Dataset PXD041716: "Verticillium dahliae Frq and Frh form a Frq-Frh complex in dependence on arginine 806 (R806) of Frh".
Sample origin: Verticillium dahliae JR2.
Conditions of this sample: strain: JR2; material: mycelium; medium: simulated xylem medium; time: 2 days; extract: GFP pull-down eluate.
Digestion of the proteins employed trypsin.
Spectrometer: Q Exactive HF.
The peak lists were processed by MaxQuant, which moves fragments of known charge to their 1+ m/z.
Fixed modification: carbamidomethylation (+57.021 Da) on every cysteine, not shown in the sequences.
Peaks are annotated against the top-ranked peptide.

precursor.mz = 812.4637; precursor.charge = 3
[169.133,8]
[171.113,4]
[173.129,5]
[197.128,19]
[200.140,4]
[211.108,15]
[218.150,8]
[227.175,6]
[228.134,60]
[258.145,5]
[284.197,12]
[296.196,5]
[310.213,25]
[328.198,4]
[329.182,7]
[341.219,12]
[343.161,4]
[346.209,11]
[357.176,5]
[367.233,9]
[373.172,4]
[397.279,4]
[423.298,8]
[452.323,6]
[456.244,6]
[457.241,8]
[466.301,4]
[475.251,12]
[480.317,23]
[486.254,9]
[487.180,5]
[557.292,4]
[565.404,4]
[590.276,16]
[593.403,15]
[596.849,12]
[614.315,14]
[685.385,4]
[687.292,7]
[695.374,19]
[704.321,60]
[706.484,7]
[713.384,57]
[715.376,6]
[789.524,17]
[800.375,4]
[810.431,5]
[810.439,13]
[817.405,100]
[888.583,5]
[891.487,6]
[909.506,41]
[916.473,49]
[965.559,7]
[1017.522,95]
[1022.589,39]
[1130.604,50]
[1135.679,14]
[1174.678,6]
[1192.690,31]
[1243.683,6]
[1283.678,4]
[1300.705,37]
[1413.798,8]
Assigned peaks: y2 +AK 218.15 | y3 +Q 346.21 | y4 +E 475.25 | y5 +D 590.28 | y6 +N 704.32 | y7 +L 817.41 | y8 +V 916.47 | y9 +T 1017.52 | y10 +L 1130.60 | y11 +I 1243.68 | y12 +G 1300.71 | y13 +L 1413.80 | b2 +VQ 228.13 | b3 +L 341.22 | b4 +D 456.24 | b5 +T 557.29 | b6 +G 614.32 | b7 +V 713.38 | b8 +P 810.44 | b9 +V 909.51 | b10 +I 1022.59 | b11 +L 1135.68 | b12 +G 1192.69 | y3-H2O 328.20 | y3-NH3 329.18 | y4-H2O 457.24 | y6-NH3 687.29 | y7-NH3 800.38 | y12-NH3 1283.68 | b2-NH3 211.11 | b7-H2O 695.37 | b9-H2O 891.49 | b12-H2O 1174.68 | a2 200.14 | a7 685.39 | int VP-CO 169.13 | int LG 171.11 | int VP 197.13 | int IL 227.18 | int TGV 258.15 | int ILG 284.20 | int VPV 296.20 | int PVI 310.21 | int LND 343.16 | int QLD 357.18 | int DTGV 373.17 | int ILGI 397.28 | int PVIL 423.30 | int PVILG 480.32 | int NDEQ 487.18 | int PVILGI 593.40
Plausible peptides: {"VQLDTGVPVILGILTVLNDEQAK": "99%"}
Modified residues: none
Monoisotopic mass: 2434.3683 Da
Error: +0.4 ppm
Matched intensity: 91%
Cleavages seen: 20 of 22
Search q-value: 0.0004
From protein: 6,7-dimethyl-8-ribityllumazine synthase (BJF96_g2297, A0A2J8DMF5)
Position in protein: 142-164
Species: Verticillium dahliae
Residues whose order the peaks leave open: V1-Q2, A22-K23